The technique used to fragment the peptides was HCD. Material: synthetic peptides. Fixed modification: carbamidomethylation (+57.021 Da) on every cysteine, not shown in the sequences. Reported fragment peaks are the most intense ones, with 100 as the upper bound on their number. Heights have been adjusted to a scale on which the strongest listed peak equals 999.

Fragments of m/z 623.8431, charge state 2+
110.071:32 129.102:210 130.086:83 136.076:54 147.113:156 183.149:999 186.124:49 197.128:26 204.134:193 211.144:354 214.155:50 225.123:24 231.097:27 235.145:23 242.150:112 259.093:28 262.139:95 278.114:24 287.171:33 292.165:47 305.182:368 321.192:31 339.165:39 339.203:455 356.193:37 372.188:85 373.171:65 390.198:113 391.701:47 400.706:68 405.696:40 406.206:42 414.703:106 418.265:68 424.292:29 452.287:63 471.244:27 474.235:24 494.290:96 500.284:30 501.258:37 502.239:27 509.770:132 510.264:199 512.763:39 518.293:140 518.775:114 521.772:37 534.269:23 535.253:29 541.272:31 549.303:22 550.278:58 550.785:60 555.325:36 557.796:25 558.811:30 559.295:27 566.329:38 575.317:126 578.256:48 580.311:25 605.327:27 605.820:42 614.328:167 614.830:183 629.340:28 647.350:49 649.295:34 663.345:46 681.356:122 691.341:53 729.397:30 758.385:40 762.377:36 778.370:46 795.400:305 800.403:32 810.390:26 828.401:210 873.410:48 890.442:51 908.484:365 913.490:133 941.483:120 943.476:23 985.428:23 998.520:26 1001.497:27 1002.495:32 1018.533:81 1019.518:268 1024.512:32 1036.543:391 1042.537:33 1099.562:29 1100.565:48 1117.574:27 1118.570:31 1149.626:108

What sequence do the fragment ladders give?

The precursor, m/z 623.8431 with charge state 2+, has neutral mass 1245.672 Da.

The y-ion series, read from the C-terminus, with a start of 19.018 (water plus a proton):
y1 147.113: +128.095 = K
y2 262.139: +115.026 = D
y3 390.198: +128.059 = Q
y4 518.293: +128.095 = K
y5 681.356: +163.063 = Y
y6 795.400: +114.044 = N
y7 908.484: +113.084 = L/I
y8 1036.543: +128.059 = Q
y9 1149.626: +113.083 = L/I
What remains between the final y ion and the whole peptide (MH+)? 97.05 = P

b ladder, read from the N-terminal end, beginning with a proton (1.007):
b2 211.144: +210.137 = a mass that would fit L/I + P
b3 339.203: +128.059 = Q
b4 452.287: +113.084 = L/I
b5 566.329: +114.042 = N
b6 729.397: +163.068 = Y
b 1100.565: +371.168 = an unread stretch
MH+ - H2O - last b ion: 128.10 = K

This spectrum was matched to PIQINYKQDK, which has a computed mass of 1245.672 Da. The masses do not tell L from I, so that choice is not read from the ladders.

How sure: very strong
Annotation: 129.102 (y1-18); 130.086 (y1-17); 136.076 (Y immonium); 147.113 (y1); 183.149 (a2); 211.144 (b2); 214.155 (int(IQ-28)); 242.150 (int(IQ)); 262.139 (y2); 278.114 (int(NY)); 292.165 (int(YK)); 321.192 (b3-18); 339.203 (b3); 356.193 (int(QIN)); 372.188 (y3-18); 373.171 (y3-17); 390.198 (y3); 406.206 (int(NYK)); 424.292 (a4); 452.287 (b4); 500.284 (y4-18); 509.770 (y8-18^2+); 510.264 (y8-17^2+); 518.293 (y4); 518.775 (y8^2+); 534.269 (int(NYKQ)); 535.253 (int(YKQD)); 549.303 (b5-17); 550.785 (b9^2+); 566.329 (b5); 575.317 (y9^2+); 663.345 (y5-18); 681.356 (y5); 729.397 (b6); 778.370 (y6-17); 795.400 (y6); 908.484 (y7); 1018.533 (y8-18); 1019.518 (y8-17); 1036.543 (y8); 1100.565 (b9); 1149.626 (y9)